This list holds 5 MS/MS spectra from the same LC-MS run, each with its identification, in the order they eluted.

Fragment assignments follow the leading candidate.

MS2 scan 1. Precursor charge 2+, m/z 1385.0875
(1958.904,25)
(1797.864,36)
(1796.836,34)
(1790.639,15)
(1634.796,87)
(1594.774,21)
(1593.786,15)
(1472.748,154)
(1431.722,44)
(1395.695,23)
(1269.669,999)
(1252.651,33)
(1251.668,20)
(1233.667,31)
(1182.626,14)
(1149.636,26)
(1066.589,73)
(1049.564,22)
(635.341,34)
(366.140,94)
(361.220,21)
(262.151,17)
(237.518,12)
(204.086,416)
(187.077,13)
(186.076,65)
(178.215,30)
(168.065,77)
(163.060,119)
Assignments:
y_2 +SR: 262.151
y_3 +V: 361.220
HexNAc-2H2O: 168.065
HexNAc-H2O: 186.076
HexNAc: 204.086
HexHexNAc: 366.140
Y1^2: 635.341
Y0: 1066.589
Y1: 1269.669
Y2: 1472.748
Y3: 1634.796
Y4: 1796.836
Y5: 1958.904
HexNAc-H2O 13C: 187.077
Sequence: YIN(+1702.58)TTLVSR
Posterior probability: 0.90
Chemical formula: C111H185N15O65 | Calculated mass: 2768.1632 Da | Share of listed intensity explained: 82% | From protein: Protein adenylyltransferase FICD (FICD, Q9BVA6) | Taxon: Homo sapiens | Observed mass: 2768.160 Da | Stretches of unproven order: Y1-L6, S8-R9

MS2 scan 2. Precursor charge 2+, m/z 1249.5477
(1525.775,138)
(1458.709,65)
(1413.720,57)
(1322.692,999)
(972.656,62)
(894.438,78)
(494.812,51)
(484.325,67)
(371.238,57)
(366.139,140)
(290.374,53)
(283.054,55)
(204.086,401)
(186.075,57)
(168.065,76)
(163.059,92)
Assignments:
y_3 +PVR: 371.238
y_4 +L: 484.325
HexNAc-2H2O: 168.065
HexNAc-H2O: 186.075
HexNAc: 204.086
HexHexNAc: 366.139
Y1: 1322.692
Y2: 1525.775
Sequence: TYN(+1378.48)ASVLPVR
Posterior probability: 0.90
Chemical formula: C102H168N16O55 | Calculated mass: 2497.0841 Da | Share of listed intensity explained: 79% | From protein: GPI-anchor transamidase component PIGS (PIGS, Q96S52) | Taxon: Homo sapiens | Observed mass: 2497.081 Da | Stretches of unproven order: T1-V6, P8-R10

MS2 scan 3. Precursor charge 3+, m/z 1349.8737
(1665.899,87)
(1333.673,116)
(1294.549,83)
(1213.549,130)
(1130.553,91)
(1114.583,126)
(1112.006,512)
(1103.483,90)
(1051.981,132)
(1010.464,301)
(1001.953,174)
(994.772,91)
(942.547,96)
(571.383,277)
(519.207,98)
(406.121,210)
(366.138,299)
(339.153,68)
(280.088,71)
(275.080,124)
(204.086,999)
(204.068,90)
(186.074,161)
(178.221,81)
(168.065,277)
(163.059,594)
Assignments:
y_5: 571.383
y_8 +SFH: 942.547
y_10 +GD: 1114.583
b_2 +C(+57.02)N: 275.080
b_3 +M: 406.121
b_4 +I: 519.207
HexNAc-2H2O: 168.065
HexNAc-H2O: 186.074
HexNAc: 204.086
HexHexNAc: 366.138
Y0^2: 1010.464
Y1^2: 1112.006
Y2^2: 1213.549
Y3^2: 1294.549
Sequence: C(+57.02)NMIN(+2026.69)GTDGDSFHPLITK selected as M+1
Posterior probability: 0.90
Chemical formula: C161H260N26O89S2 | Calculated mass: 4045.6060 Da | Share of listed intensity explained: 69% | From protein: Lysosome membrane protein 2 (SCARB2, Q14108) | Taxon: Homo sapiens | Observed mass: 4046.599 Da (M+1 peak) | Stretches of unproven order: C1-N2, N5-D8, G9-D10, S11-H13, P14-K18

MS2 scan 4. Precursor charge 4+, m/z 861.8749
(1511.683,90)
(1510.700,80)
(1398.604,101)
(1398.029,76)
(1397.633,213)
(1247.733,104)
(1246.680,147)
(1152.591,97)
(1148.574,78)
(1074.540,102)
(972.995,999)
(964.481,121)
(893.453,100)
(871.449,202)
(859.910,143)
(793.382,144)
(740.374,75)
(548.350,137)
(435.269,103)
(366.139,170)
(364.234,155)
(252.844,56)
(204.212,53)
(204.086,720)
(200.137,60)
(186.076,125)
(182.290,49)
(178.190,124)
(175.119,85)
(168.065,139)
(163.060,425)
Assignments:
y_1 +R: 175.119
b_3 +LLH: 364.234
b_4 +A: 435.269
b_5 +L: 548.350
b_11: 1152.591
HexNAc-2H2O: 168.065
HexNAc-H2O: 186.076
HexNAc: 204.086
HexHexNAc: 366.139
Y0^2: 871.449
Y1^2: 972.995
Y2^2: 1074.540
Sequence: LLHALGGDDFLGMLN(+1702.58)R
Posterior probability: 0.90
Chemical formula: C141H230N24O72S | Calculated mass: 3443.4795 Da | Share of listed intensity explained: 58% | From protein: Prenylcysteine oxidase 1 (PCYOX1, Q9UHG3) | Taxon: Homo sapiens | Observed mass: 3443.470 Da | Stretches of unproven order: L1-H3, G6-L11, G12-N15

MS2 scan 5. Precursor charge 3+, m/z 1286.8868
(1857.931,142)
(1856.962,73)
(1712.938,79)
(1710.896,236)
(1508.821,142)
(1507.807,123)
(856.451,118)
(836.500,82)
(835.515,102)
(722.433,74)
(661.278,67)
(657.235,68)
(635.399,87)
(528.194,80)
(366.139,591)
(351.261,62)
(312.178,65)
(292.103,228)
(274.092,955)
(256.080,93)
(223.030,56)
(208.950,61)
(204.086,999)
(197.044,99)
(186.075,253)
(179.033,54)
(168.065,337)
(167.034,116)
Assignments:
y_2 +HR: 312.178
y_5 +PLI: 635.399
y_6 +S: 722.433
y_7 +L: 835.515
HexNAc-2H2O: 168.065
HexNAc-H2O: 186.075
HexNAc: 204.086
NeuAc-H2O: 274.092
NeuAc: 292.103
HexHexNAc: 366.139
Hex2HexNAc: 528.194
HexHexNAcNeuAc: 657.235
Y0: 1507.807
Y1: 1710.896
Y1+Fuc: 1856.962
Y0 13C: 1508.821
Sequence: N(+2350.83)GSSIVDLSPLIHR
Posterior probability: 0.90
Chemical formula: C155H256N26O86 | Calculated mass: 3857.6458 Da | Share of listed intensity explained: 81% | From protein: Cation-independent mannose-6-phosphate receptor (IGF2R, P11717) | Taxon: Homo sapiens | Observed mass: 3857.639 Da | Stretches of unproven order: N1-D7, P10-I12, H13-R14

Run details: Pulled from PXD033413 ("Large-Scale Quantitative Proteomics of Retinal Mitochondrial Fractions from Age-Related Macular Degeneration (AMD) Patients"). Taxonomy: Homo sapiens. Sample conditions: material: retinal pigment epithelium, organelle-enriched fraction; clinical group: no AMD (Minnesota Grading System stage 1). enzyme=trypsin. The mass spectrometer was Orbitrap Fusion Lumos.